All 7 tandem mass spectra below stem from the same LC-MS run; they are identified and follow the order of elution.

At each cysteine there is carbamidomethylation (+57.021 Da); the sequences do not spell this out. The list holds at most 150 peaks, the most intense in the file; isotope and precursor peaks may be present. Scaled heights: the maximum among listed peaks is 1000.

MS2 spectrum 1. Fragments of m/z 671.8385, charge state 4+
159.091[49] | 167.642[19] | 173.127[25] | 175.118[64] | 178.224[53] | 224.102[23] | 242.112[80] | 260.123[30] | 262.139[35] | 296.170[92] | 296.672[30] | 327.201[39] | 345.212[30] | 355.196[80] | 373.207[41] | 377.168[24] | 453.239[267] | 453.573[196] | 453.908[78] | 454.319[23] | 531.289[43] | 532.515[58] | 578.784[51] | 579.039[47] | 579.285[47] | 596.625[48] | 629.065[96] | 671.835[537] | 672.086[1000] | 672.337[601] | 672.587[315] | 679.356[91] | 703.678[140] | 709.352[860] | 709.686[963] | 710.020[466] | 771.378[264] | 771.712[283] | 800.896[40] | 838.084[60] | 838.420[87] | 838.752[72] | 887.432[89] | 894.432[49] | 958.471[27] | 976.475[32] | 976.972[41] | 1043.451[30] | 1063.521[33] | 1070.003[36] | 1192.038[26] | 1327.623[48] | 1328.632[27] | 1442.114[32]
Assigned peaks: 175.118 y1, 296.170 y4++, 679.356 y11++, 800.896 y13++, 1063.521 y18++, 709.352 y18+++, 771.378 y19+++, 838.084 y21+++, 260.123 b3, 373.207 b4, 1327.623 b12, 242.112 b3-H2O, 355.196 b4-H2O, 345.212 a4, 671.835 parent++++, 159.091 W immonium, 296.672 y4++ M+1, 672.086 parent++++ M+1, 672.337 parent++++ M+2, 672.587 parent++++ M+3, 709.686 y18+++ M+1, 710.020 y18+++ M+2, 771.712 y19+++ M+1, 838.420 y21+++ M+1, 838.752 y21+++ M+2, 1328.632 b12 M+1
Interpretation: ATSLWPNKGEQDQRPAQGEPYRR, probability 0.90
Monoisotopic mass: 2683.3215 Da
Intensity explained: 79%
Protein: Cholesterol oxidase (MSMEG_1604, A0QSU5)

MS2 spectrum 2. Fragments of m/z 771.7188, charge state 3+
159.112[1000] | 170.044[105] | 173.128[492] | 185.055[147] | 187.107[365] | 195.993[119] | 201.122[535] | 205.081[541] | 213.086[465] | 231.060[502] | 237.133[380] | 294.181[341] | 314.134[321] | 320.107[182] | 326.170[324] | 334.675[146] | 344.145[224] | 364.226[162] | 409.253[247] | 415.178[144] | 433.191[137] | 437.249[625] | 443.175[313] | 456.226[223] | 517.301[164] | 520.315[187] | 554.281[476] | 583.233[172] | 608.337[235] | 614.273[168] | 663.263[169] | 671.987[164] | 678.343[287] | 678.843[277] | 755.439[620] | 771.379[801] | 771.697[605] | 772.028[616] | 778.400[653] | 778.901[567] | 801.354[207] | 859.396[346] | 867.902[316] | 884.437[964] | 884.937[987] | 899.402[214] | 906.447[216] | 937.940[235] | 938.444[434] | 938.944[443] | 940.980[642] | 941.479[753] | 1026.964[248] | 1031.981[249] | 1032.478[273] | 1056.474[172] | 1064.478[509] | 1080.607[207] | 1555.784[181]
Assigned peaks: 205.081 y2, 320.107 y3, 433.191 y4, 859.396 y8, 755.439 b7, 678.343 b13++, 1555.784 b15, 778.400 b15++, 884.437 b17++, 940.980 b18++, 415.178 y4-H2O, 314.134 internal PDT, 326.170 internal IPD, 344.145 internal LDD, 443.175 internal PDTE, 554.281 internal PDLLD, 678.843 b13++ M+1, 778.901 b15++ M+1, 884.937 b17++ M+1, 941.479 b18++ M+1
Interpretation: KAKQEGIPDTESAVTPDLLDDA, probability 0.90
Monoisotopic mass: 2312.1384 Da
Intensity explained: 41%
Protein: Probable cell division protein WhiA (whiA, A0QWV9)

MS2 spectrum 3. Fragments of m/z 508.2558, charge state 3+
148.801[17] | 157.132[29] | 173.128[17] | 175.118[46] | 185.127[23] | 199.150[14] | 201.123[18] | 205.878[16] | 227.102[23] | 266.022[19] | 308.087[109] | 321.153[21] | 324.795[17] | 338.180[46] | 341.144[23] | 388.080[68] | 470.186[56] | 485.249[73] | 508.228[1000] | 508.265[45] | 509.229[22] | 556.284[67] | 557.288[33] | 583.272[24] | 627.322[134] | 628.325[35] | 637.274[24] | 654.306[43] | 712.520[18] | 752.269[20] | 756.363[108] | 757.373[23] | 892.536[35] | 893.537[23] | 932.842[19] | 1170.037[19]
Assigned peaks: 175.118 y1, 338.180 y2, 485.249 y3, 556.284 y4, 627.322 y5, 756.363 y6, 185.127 b2, 654.306 b6, 321.153 y2-NH3, 637.274 b6-NH3, 157.132 a2, 227.102 internal PE, 341.144 internal PEN, 470.186 internal PENE, 583.272 internal PENEL, 557.288 y4 M+1, 628.325 y5 M+1, 757.373 y6 M+1
Interpretation: IAPENELEAAFYR, probability 0.99
Monoisotopic mass: 1521.7464 Da
Intensity explained: 36%
Protein: Acyltransferase plsB1 (MSMEI_4586, I7FQL6)

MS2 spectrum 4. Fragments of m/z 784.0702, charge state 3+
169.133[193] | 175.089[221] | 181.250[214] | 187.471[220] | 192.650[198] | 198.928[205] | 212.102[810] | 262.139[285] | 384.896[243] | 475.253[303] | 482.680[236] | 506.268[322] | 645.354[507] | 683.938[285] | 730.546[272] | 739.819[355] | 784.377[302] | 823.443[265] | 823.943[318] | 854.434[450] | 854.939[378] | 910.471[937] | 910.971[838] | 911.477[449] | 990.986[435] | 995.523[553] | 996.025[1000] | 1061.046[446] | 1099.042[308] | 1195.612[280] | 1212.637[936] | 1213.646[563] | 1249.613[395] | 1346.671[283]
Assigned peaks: 262.139 y2, 475.253 y4, 645.354 y6, 1212.637 y11, 823.443 y15++, 910.471 y17++, 995.523 y19++, 1061.046 y20++, 1195.612 y11-NH3, 212.102 b3-H2O, 823.943 y15++ M+1, 910.971 y17++ M+1, 911.477 y17++ M+2, 996.025 y19++ M+1, 1213.646 y11 M+1
Interpretation: GTAMGLSSFASKPIEEVVAVNDK, probability 0.90
Monoisotopic mass: 2349.1886 Da
Intensity explained: 61%

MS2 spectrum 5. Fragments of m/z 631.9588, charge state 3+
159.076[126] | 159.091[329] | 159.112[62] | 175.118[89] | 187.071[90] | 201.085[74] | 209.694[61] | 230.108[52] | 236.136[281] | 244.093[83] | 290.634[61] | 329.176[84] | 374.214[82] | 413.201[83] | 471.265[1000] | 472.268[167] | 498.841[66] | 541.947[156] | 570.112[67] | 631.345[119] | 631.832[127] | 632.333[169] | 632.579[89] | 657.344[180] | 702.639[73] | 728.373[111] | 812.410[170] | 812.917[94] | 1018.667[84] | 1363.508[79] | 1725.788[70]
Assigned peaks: 175.118 y1, 374.214 y4, 471.265 y5, 236.136 y5++, 657.344 y6, 329.176 y6++, 187.071 b2, 244.093 b3, 413.201 y8-H2O++, 159.076 a2, 201.085 internal AE, 159.091 W immonium, 472.268 y5 M+1
Interpretation: DAGYTELAETDAWPAAGR, probability 0.90
Monoisotopic mass: 1892.8541 Da
Intensity explained: 61%
Protein: Probable M18 family aminopeptidase 2 (apeB, I7FLC6)

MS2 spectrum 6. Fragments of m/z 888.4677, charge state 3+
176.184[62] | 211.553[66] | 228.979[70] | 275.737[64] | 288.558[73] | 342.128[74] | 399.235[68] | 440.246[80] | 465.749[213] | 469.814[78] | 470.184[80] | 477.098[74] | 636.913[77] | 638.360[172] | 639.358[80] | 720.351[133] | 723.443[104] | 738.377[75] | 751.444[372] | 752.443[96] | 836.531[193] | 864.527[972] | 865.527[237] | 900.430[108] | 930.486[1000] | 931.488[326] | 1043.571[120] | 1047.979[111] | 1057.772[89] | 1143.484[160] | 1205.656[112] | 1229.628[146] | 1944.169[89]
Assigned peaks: 720.351 y6, 930.486 y8, 465.749 y8++, 1043.571 y9, 1229.628 y11, 900.430 y16++, 638.360 b6, 751.444 b7, 864.527 b8, 1205.656 b11, 836.531 a8, 342.128 internal PED, 470.184 internal PEDQ, 639.358 b6 M+1, 752.443 b7 M+1, 865.527 b8 M+1, 931.488 y8 M+1
Interpretation: RGDLPVLLPEDQTGELPITEESVR, probability 0.90
Monoisotopic mass: 2662.3814 Da
Intensity explained: 77%

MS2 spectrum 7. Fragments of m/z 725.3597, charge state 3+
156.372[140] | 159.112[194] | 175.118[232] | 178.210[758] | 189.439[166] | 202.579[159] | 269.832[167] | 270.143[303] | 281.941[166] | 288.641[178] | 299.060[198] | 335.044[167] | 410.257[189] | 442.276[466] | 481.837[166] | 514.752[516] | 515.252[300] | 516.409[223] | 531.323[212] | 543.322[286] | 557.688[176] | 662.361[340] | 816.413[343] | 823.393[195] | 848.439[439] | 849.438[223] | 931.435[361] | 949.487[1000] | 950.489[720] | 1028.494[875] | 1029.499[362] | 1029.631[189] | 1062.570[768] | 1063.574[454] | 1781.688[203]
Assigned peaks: 175.118 y1, 442.276 y4, 543.322 y5, 816.413 y8, 931.435 y9, 1028.494 y10, 514.752 y10++, 159.112 a2, 515.252 y10++ M+1, 1029.499 y10 M+1
Interpretation: SVGFDEVLGELPDGSETPLGR, probability 0.90
Monoisotopic mass: 2173.0539 Da
Intensity explained: 33%
Protein: Transmembrane ATP-binding protein ABC transporter cydD (cydD, I7FLK3)
Probably co-isolated: VSTVITWMATIAR, charge 2, m/z 724.90; its peaks: 531.323 y5, 662.361 y6, 848.439 y7, 949.487 y8, 1062.570 y9

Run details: Material from Mycolicibacterium smegmatis was analysed. Proteins were cut into peptides with trypsin. Mass spectrometer: Orbitrap Fusion Lumos. Fragmentation method: HCD.